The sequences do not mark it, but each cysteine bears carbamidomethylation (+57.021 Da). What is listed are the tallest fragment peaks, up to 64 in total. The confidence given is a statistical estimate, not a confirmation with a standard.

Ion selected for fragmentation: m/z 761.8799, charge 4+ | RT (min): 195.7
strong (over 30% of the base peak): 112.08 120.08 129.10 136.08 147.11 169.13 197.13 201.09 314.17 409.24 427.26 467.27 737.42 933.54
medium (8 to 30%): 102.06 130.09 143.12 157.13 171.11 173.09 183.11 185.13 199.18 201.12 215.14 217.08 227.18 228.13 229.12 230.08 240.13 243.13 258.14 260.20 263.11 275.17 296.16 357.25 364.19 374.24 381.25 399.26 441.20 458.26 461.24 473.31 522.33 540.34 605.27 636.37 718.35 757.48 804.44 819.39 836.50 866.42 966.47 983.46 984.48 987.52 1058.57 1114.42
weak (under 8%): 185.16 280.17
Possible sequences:
- EALLIEDTLSN(deam)HTDLTDNDPVTYVVQK - 0.45
- EALLIEDTLSNHTDLTDN(deam)DPVTYVVQK - 0.40
Same sequence; the site is what is uncertain.
From protein: ATP-binding cassette sub-family C member 3 (ABCC3, O15438); Neutral mass: 3043.490 Da
Assignments for the leading candidate: 147.11: y1 | 275.17: y2 | 374.24: y3 | 473.31: y4 | 636.37: y5 | 737.42: y6 | 836.50: y7 | 933.54: y8 | 467.27: y8 2+ | 201.09: b2 | 314.17: b3 | 427.26: b4 | 540.34: b5 | 129.10: y1-H2O | 130.09: y1-NH3 | 258.14: y2-NH3 | 458.26: y8-H2O 2+ | 296.16: b3-H2O | 409.24: b4-H2O | 522.33: b5-H2O | 102.06: a1 | 173.09: a2 | 399.26: a4 | 157.13: AL-CO internal | 169.13: PV-CO internal | 183.11: LS-H2O internal | 185.13: AL internal | 197.13: PV internal | 199.18: LL-CO internal | 201.12: LS internal | 215.14: TL internal | 217.08: DT internal | 227.18: LL internal | 228.13: VQ internal | 229.12: DL internal | 230.08: DN internal | 243.13: IE internal | 364.19: VTY internal | 461.24: PVTY internal | 136.08: Y immonium

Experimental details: Species of origin: Homo sapiens. Proteins were cut into peptides with trypsin. Fragmentation type: HCD.